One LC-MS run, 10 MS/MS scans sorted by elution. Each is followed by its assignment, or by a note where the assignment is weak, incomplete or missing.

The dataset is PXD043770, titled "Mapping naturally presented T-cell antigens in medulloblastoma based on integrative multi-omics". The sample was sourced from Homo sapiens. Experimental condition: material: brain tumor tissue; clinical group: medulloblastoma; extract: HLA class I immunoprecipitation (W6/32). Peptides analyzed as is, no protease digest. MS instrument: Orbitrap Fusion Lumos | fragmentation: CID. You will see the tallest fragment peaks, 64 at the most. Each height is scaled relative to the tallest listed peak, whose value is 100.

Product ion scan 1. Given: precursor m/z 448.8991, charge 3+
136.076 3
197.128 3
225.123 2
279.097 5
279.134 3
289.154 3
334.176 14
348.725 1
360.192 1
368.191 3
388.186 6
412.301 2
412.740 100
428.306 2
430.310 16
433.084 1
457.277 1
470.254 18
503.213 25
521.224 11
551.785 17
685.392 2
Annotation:
457.28	y4
412.74	y7++
470.25	y8++
551.79	y9++
368.19	y9+++
521.22	b4
225.12	b2-H2O
388.19	b3-H2O
503.21	b4-H2O
197.13	PV internal
279.10	YD internal
136.08	imm(Y)
Candidate: EIYDPRNPVNK, fairly confident
Molecular formula: C59H93N17O19; Order not shown by the fragments: E1-I2, P5-N7, P8-K11

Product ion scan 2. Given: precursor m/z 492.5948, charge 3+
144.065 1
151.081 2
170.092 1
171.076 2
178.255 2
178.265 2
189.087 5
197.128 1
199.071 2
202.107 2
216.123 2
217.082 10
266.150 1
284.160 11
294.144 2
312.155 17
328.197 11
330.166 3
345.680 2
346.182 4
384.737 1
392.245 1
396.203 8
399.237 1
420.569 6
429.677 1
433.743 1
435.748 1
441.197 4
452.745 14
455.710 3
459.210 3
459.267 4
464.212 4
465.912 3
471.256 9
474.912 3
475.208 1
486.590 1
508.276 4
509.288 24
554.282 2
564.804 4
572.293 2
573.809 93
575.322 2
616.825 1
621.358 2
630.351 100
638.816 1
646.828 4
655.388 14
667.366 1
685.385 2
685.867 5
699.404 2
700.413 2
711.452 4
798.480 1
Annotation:
575.32	y5
345.68	y6++
396.20	y7++
452.75	y8++
509.29	y9++
573.81	y10++
630.35	y11++
420.57	y11+++
217.08	b2
330.17	b3
459.21	b4
572.29	b5
564.80	y10-H2O++
199.07	b2-H2O
312.16	b3-H2O
441.20	b4-H2O
554.28	b5-H2O
667.37	b6-H2O
189.09	a2
486.59	precursor-H2O+++
Candidate: DTIEIITDRQSGK, confident
Molecular formula: C61H106N18O24; Order not shown by the fragments: D1-T2, R9-K13

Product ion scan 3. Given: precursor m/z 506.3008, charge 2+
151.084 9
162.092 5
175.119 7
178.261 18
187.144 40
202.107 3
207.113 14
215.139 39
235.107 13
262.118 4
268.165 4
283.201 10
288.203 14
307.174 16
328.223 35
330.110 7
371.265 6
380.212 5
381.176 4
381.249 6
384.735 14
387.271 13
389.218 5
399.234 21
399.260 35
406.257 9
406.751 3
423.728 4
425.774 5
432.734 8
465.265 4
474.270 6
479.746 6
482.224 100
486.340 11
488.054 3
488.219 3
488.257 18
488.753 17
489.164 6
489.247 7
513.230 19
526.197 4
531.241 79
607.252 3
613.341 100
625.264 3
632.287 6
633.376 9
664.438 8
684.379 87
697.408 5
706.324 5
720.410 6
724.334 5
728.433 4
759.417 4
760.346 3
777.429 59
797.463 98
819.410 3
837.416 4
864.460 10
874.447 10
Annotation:
175.12	y1
613.34	y5
307.17	y5++
684.38	y6
797.46	y7
399.23	y7++
215.14	b2
328.22	b3
399.26	b4
381.25	b4-H2O
187.14	a2
371.27	a4
Candidate: TLIAPNINR, fairly confident
Molecular formula: C44H78N14O13; Order not shown by the fragments: T1-L2, P5-N8
Probably mixed in: SEQSVTQSF [z=2] - y3 381.18, y4 482.22, b5 531.24, b6 632.29, b7 760.35

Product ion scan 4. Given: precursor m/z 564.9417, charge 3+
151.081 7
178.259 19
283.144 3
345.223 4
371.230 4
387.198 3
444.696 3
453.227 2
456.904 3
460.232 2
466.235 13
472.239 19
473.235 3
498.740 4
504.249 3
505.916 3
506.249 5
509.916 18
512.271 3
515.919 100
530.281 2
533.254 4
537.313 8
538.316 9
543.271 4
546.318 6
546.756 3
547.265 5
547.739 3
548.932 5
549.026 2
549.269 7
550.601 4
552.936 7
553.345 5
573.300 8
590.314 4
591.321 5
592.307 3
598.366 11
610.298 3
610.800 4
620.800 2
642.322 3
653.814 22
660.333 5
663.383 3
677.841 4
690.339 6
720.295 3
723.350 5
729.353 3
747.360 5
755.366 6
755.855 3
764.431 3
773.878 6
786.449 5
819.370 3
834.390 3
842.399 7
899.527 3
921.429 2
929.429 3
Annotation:
453.23	y3
610.30	y10++
653.81	y11++
387.20	b3
573.30	b5
660.33	b6
747.36	b7
834.39	b8
921.43	b9
620.80	b11++
591.32	y4-H2O
592.31	y4-NH3
755.37	y5-NH3
842.40	y6-NH3
929.43	y7-NH3
723.35	y12-NH3++
773.88	y13-NH3++
642.32	b6-H2O
729.35	b7-H2O
690.34	b12-NH3++
755.86	b13-NH3++
610.80	y10++ isotope
Candidate: [+42.0106]-STRSVSSSSYRRMF, confident
Molecular formula: C70H113N23O24S; Order not shown by the fragments: S1-R3, Y10-R11, R12-F14
Probably mixed in: EVISTPGVVAR [z=2] - y3 345.22, b5 530.28, y6 598.37, y8 786.45, y9 899.53

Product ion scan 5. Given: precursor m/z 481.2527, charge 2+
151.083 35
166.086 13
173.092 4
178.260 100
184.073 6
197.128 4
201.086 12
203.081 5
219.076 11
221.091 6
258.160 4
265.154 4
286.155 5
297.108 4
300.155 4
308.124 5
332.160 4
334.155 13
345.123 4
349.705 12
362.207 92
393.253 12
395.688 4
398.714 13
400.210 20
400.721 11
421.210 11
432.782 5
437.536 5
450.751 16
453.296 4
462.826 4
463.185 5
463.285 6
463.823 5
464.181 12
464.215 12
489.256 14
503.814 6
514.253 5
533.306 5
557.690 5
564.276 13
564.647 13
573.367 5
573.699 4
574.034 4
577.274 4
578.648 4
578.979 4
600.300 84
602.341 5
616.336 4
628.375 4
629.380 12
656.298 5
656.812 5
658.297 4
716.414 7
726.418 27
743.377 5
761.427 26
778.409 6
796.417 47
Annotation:
166.09	y1
265.15	y2
362.21	y3
761.43	y7
201.09	b2
600.30	b6
796.42	b8
398.71	b8++
778.41	b8-H2O
173.09	a2
Candidate: AEKDGVPVF, fairly confident
Molecular formula: C44H68N10O14; Order not shown by the fragments: A1-E2, K3-V6

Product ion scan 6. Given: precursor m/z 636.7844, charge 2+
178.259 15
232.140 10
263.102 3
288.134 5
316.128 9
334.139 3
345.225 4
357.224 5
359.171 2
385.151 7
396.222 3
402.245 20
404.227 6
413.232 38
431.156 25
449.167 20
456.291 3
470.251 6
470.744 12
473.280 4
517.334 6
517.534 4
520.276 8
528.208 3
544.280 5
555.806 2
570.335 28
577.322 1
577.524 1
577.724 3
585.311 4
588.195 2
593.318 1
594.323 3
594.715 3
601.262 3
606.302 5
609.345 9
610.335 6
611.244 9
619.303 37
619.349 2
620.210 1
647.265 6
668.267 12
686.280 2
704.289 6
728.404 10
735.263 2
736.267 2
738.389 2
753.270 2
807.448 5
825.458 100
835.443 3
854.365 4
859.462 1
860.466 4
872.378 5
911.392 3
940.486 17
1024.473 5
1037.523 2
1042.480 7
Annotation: no ion series assigned
Candidate: unknown

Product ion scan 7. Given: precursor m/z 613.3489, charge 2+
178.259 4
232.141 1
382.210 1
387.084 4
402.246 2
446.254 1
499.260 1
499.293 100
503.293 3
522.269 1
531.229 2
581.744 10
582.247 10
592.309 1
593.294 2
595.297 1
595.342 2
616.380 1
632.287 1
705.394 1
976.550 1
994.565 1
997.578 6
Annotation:
232.14	y2
402.25	y4
503.29	y5
616.38	y6
997.58	y11
499.29	y11++
994.57	b11
592.31	b7-H2O
705.39	b8-H2O
976.55	b11-H2O
382.21	PGGGI internal
Candidate: EVPGGGIITGIGR, fairly confident
Molecular formula: C53H92N16O17; Order not shown by the fragments: E1-V2, P3-I7, G10-I11, G12-R13

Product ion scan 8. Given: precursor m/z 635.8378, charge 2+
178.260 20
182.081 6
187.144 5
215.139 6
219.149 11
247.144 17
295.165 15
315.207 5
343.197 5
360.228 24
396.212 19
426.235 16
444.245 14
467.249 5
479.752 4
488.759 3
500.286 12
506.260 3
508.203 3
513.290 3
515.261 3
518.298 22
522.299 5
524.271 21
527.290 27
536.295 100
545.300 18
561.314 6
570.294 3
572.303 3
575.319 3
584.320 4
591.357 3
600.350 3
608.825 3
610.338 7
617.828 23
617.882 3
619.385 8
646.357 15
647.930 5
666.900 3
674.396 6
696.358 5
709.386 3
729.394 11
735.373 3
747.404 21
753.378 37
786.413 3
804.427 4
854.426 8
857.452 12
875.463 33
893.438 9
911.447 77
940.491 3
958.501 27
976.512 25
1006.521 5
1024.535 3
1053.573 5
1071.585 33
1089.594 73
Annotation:
182.08	y1
295.17	y2
396.21	y3
467.25	y4
524.27	y5
696.36	y7
753.38	y8
854.43	y9
911.45	y10
1024.54	y11
247.14	b2
360.23	b3
518.30	b5
575.32	b6
646.36	b7
747.40	b8
804.43	b9
875.46	b10
976.51	b11
1089.59	b12
506.26	y5-H2O
735.37	y8-H2O
893.44	y10-H2O
1006.52	y11-H2O
500.29	b5-H2O
729.39	b8-H2O
786.41	b9-H2O
857.45	b10-H2O
958.50	b11-H2O
1071.59	b12-H2O
219.15	a2
187.14	TL-CO internal
215.14	TL internal
343.20	GATL internal
Candidate: VFIGTGATGATLY, confident
Molecular formula: C59H91N13O18; Order not shown by the fragments: V1-F2

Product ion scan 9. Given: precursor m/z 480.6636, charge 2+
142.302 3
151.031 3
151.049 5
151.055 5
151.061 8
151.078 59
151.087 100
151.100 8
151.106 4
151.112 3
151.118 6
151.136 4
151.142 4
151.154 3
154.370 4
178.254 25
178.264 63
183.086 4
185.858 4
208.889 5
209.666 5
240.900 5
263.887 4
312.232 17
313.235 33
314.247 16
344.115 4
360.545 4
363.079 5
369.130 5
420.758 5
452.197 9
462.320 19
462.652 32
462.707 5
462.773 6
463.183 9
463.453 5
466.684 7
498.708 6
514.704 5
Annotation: no ion series assigned
Candidate: no peptide assigned

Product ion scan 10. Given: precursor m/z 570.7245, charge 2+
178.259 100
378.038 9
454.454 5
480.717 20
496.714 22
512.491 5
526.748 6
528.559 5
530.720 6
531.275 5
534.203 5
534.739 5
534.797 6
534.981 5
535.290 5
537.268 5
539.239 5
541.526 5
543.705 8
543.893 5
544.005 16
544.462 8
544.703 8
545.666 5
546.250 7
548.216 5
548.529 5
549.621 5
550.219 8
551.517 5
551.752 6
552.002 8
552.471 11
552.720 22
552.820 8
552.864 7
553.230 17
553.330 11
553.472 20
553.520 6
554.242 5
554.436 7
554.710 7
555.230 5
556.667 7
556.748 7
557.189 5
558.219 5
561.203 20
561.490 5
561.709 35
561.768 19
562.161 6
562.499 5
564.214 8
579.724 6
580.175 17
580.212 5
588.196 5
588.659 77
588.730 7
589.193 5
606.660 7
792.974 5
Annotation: no ion series assigned
Candidate: unassigned